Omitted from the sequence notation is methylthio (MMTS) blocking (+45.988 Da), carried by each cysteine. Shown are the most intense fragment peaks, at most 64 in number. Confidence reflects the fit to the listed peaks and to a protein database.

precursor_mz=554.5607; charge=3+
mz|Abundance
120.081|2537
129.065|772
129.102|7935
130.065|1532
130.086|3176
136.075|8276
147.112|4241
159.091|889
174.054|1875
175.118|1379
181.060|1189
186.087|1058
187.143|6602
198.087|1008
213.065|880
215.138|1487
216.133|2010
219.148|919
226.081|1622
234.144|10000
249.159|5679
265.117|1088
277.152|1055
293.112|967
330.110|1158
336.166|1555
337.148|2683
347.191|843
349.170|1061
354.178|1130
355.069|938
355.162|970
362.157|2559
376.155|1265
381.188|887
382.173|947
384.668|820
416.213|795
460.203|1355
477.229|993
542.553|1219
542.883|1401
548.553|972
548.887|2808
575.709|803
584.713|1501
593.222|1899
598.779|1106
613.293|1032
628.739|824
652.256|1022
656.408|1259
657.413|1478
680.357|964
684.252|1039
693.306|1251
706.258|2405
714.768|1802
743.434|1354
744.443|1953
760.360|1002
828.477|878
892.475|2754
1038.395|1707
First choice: LYEAM(+15.99)CEFHEAEK
Estimated confidence: secure, 99%
Mods: oxidation on M5; Calculated mass: 1660.6572 Da; Mass error: +1.9 ppm; Matched intensity: 39%; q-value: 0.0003; Protein match: RNA polymerase-associated protein CTR9 homolog (CTR9, Q6PD62); Position in protein: 506-518; Observed mass: 1660.660 Da
Labelled peaks: 120.081 = imm F, 129.102 = y1-H2O, 130.086 = y1-NH3, 136.075 = imm Y, 147.112 = y1, 249.159 = a2, 277.152 = b2, 347.191 = y3, 477.229 = b4, 548.553 = precursor-H2O³⁺, 548.887 = precursor-NH3³⁺, 584.713 = b9-H2O²⁺, 593.222 = y9²⁺, 613.293 = y5, 628.739 = y10²⁺, 684.252 = y11-H2O²⁺, 760.360 = y6, 1038.395 = y8

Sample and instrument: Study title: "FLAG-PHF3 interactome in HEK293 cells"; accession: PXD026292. The biological source of the sample is Homo sapiens. Experimental condition: strain: HEK293T; material: cells (anti-FLAG immunoprecipitate); time: 48 h after transfection; extract: glycine eluate, trypsin digest. Digestion of the proteins employed trypsin. These are HCD spectra acquired on Q Exactive.